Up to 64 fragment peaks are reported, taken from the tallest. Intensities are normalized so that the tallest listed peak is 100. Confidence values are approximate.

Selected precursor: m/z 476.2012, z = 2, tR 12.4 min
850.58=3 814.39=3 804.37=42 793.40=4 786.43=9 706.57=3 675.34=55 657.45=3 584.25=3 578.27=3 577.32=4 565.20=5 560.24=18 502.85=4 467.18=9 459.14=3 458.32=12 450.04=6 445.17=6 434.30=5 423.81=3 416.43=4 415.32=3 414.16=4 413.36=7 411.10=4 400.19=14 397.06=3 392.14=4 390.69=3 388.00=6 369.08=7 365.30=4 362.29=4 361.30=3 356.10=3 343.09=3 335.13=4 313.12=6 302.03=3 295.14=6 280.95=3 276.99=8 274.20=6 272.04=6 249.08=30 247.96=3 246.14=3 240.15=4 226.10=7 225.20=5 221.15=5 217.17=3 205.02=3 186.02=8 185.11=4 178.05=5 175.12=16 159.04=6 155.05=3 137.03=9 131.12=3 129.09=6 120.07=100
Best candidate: FEDC[Carbamidomethyl]SSAK[Label:13C(6)15N(2)]
Confidence: 99%
PTMs: carbamidomethylation on C4 and a heavy SILAC label on K8 | Elemental formula: C32[13C]6H58N8[15N]2O16S | Theoretical neutral mass: 950.3895 Da | Bond coverage: 7 of 7 | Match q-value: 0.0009 | Protein: ATP-dependent RNA helicase DHX15 (DHX15, O43143) | Observed mass: 950.388 Da
Fragment annotation: 155.05 -> y1, 226.10 -> y2, 313.12 -> y3, 400.19 -> y4, 560.24 -> y5, 675.34 -> y6, 804.37 -> y7, 276.99 -> b2, 392.14 -> b3, 137.03 -> y1-H2O, 295.14 -> y3-H2O, 249.08 -> a2, 467.18 -> parent-H2O++

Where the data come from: Species of origin: Homo sapiens. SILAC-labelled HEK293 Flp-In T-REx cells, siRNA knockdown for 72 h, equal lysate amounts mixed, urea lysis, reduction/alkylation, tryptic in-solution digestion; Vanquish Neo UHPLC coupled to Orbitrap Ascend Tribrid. Digestion: trypsin. Acquisition details: instrument Orbitrap Ascend, fragmentation HCD. Fragments were measured at unit resolution, so match them within 0.5 m/z.